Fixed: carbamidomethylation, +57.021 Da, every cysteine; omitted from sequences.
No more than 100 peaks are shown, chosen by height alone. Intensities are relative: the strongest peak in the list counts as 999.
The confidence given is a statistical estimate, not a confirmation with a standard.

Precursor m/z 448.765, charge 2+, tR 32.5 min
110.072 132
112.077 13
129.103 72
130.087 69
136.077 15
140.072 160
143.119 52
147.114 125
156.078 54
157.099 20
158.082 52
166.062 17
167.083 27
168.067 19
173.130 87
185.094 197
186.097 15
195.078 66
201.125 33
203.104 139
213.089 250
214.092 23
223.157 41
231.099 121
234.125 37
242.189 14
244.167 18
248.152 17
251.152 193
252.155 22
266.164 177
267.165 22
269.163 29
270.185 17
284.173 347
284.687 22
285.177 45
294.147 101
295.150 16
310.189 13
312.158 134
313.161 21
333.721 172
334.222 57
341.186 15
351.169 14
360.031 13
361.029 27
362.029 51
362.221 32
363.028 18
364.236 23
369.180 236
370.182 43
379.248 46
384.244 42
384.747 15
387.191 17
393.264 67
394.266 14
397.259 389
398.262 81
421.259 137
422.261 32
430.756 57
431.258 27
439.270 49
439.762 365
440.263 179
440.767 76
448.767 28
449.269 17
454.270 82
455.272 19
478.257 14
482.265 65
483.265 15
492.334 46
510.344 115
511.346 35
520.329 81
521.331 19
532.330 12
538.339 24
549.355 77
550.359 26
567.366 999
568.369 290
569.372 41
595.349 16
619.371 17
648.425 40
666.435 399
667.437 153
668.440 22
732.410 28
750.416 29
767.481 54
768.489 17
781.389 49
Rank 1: ETVGILHK
Chance of being right: 99%
Modified residues: none
Formula: C40H69N11O12
Monoisotopic mass: 895.5127 Da
Share of listed intensity explained: 78%
Source protein: GRAM domain-containing protein 2B (GRAMD2B, Q96HH9)
Protein positions: 327-334
Taxon: Homo sapiens
Precursor neutral mass: 895.515 Da
Stretches of unproven order: none
Peak assignments: 110.07 = H immonium; 129.10 = y_1-H2O; 130.09 = y_1-NH3; 147.11 = y_1; 157.10 = internal VG; 173.13 = internal TV-CO; 201.13 = internal TV; 203.10 = a_2; 213.09 = b_2-H2O; 214.09 = b_2-H2O 13C; 223.16 = internal LH-CO; 231.10 = b_2; 251.15 = internal LH; 252.16 = internal LH 13C; 266.16 = y_2-H2O; 267.17 = y_2-H2O 13C; 270.19 = internal VGI; 284.17 = y_2; 285.18 = y_2 13C; 312.16 = b_3-H2O; 313.16 = b_3-H2O 13C; 333.72 = y_6²⁺; 334.22 = y_6²⁺ 13C; 364.24 = internal ILH; 369.18 = b_4-H2O; 370.18 = b_4-H2O 13C; 379.25 = y_3-H2O; 384.24 = y_7²⁺; 384.75 = y_7²⁺ 13C; 387.19 = b_4; 397.26 = y_3; 398.26 = y_3 13C; 421.26 = internal GILH; 422.26 = internal GILH 13C; 439.76 = precursor-H2O²⁺; 440.26 = precursor-H2O²⁺ 13C; 440.77 = precursor-H2O²⁺ 13C2; 448.77 = precursor²⁺; 449.27 = precursor²⁺ 13C; 482.27 = b_5-H2O; 483.27 = b_5-H2O 13C; 492.33 = y_4-H2O; 510.34 = y_4; 511.35 = y_4 13C; 567.37 = y_5; 568.37 = y_5 13C; 569.37 = y_5 13C2; 595.35 = b_6-H2O; 666.44 = y_6; 667.44 = y_6 13C; 668.44 = y_6 13C2; 732.41 = b_7-H2O; 750.42 = b_7; 767.48 = y_7; 768.49 = y_7 13C

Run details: The sample was obtained from Homo sapiens. Fragmentation was done with HCD.